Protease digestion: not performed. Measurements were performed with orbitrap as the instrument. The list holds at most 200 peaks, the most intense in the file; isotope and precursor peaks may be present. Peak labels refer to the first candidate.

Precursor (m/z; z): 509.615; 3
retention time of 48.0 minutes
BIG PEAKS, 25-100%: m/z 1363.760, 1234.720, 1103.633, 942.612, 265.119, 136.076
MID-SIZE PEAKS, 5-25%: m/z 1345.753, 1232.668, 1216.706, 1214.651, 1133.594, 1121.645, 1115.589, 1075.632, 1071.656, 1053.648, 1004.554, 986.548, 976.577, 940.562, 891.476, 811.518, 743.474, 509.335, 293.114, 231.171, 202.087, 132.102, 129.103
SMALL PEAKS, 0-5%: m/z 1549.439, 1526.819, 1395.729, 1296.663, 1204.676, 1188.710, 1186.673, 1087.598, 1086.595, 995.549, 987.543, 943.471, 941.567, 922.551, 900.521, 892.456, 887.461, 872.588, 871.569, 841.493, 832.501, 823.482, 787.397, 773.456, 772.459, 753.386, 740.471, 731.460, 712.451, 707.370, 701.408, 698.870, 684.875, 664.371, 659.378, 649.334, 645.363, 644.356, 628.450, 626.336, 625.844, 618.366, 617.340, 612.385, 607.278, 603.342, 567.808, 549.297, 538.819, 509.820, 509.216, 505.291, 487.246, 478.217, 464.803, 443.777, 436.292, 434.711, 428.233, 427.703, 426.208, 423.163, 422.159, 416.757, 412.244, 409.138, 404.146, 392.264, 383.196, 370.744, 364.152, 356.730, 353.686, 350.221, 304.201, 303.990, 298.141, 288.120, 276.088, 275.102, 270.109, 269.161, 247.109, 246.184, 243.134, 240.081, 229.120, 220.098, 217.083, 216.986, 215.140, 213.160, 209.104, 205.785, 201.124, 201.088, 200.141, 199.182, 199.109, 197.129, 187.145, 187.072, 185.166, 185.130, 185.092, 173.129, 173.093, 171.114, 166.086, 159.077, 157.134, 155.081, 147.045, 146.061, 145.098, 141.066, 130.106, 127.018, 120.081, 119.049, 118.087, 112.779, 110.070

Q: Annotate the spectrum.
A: 132.102 = y1 +I, 231.171 = y2 +V, 628.450 = y5 +RKI, 743.474 = y6 +D, 871.569 = y7 +K, 436.292 = y7++, 942.612 = y8 +A, 1071.656 = y9 +E, 1234.720 = y10 +Y, 412.244 = y10+++, 1363.760 = y11 +E, 293.114 = b2 +YE, 1296.663 = b10, 1395.729 = b11 +V, 213.160 = y2-H2O, 1053.648 = y9-H2O, 1216.706 = y10-H2O, 1345.753 = y11-H2O, 275.102 = b2-H2O, 265.119 = a2, 1526.819 = p, 173.093 = internal-EA-CO, 200.141 = internal-AK, 201.088 = internal-EA, 364.152 = internal-YEA, 404.146 = internal-EYE-H2O, 422.159 = internal-EYE, 136.076 = imm Y, 423.163 = internal-EYE isotope

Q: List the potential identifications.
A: YEYEAKDRKIVI, probability 99%